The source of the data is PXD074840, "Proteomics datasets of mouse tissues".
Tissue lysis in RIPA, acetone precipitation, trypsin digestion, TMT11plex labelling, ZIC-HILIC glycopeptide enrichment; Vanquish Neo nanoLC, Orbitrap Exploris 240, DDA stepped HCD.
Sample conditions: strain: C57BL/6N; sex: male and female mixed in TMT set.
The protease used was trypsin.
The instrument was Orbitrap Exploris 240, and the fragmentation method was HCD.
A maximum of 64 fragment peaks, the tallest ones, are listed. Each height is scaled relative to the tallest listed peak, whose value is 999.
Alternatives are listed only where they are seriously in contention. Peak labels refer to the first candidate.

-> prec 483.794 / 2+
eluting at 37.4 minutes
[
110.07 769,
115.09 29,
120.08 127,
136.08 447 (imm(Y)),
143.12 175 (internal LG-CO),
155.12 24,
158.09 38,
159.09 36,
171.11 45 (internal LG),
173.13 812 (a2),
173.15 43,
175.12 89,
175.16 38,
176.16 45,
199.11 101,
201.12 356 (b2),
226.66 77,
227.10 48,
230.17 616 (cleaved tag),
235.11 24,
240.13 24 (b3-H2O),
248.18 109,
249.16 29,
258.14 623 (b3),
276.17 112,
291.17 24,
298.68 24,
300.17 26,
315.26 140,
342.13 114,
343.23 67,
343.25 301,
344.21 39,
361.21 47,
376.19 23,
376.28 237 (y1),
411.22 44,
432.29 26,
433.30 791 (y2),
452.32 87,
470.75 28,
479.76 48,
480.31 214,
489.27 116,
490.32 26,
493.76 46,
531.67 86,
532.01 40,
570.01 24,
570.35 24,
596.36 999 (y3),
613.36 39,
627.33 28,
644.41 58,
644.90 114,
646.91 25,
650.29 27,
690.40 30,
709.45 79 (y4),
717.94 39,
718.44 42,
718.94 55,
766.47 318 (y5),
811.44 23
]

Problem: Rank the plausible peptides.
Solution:
- SLGLYGK[TMT6plex] (0.95)

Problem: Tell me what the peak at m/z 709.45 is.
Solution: The identity of the m/z 709.45 peak is y4: the last 4 residues (LYGK), charge 1+.

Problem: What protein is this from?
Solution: Glutathione S-transferase P 2 (Gstp2, P46425), residues 76 to 82; number of other genes with the same peptide: 1.

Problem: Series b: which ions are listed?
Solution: b2 and b3.

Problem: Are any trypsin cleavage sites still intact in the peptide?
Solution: Zero missed sites.